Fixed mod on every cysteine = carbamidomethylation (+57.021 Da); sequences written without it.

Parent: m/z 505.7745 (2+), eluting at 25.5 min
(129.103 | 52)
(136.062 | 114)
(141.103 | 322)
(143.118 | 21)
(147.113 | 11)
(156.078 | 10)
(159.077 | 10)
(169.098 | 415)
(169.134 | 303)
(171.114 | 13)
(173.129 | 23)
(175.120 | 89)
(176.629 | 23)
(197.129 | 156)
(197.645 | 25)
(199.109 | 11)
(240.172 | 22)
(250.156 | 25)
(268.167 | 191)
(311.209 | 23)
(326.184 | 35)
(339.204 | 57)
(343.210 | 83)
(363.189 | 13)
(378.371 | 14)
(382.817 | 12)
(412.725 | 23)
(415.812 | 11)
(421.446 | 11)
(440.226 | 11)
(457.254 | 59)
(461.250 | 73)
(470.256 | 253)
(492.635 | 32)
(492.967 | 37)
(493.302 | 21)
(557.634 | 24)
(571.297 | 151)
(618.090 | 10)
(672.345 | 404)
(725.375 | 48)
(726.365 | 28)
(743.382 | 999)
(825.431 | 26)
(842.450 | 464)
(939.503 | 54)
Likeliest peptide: APVATNNPAR
Confidence: 99%
Mods: none
Theoretical neutral mass: 1009.5305 Da
Precursor mass error: +3.9 ppm
Matched intensity: 90%
Cleavages seen: 8 of 9
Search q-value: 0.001
Protein: Sialic acid-binding Ig-like lectin 9 (SIGLEC9, Q9Y336)
Position in protein: 72-81
Observed mass: 1009.534 Da
Residues whose order the peaks leave open: P8-A9
Peaks accounted for: 141.10 = a2; 143.12 = int(VA-CO); 169.10 = b2; 169.13 = int(PV-CO); 171.11 = int(VA); 175.12 = y1; 197.13 = int(PV); 240.17 = a3; 250.16 = b3-H2O; 268.17 = b3; 311.21 = a4; 326.18 = y3-NH3; 339.20 = b4; 343.21 = y3; 363.19 = y7-H2O++; 412.73 = y8-H2O++; 440.23 = y4-NH3; 457.25 = y4; 461.25 = y9-H2O++; 470.26 = y9++; 571.30 = y5; 672.35 = y6; 725.38 = y7-H2O; 743.38 = y7; 825.43 = y8-NH3; 842.45 = y8; 939.50 = y9

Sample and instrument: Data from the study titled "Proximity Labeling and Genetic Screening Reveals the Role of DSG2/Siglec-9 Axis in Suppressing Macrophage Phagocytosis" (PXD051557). The sample was sourced from Homo sapiens. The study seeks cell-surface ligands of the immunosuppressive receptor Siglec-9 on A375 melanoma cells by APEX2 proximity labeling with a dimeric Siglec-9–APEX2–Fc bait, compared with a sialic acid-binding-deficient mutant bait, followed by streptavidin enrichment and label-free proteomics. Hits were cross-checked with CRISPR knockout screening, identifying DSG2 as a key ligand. Experimental condition: strain: A375 melanoma cell line; material: cells; extract: streptavidin enrichment of biotinylated proteins. Proteins were cut into peptides with trypsin. Acquisition: HCD on Q Exactive.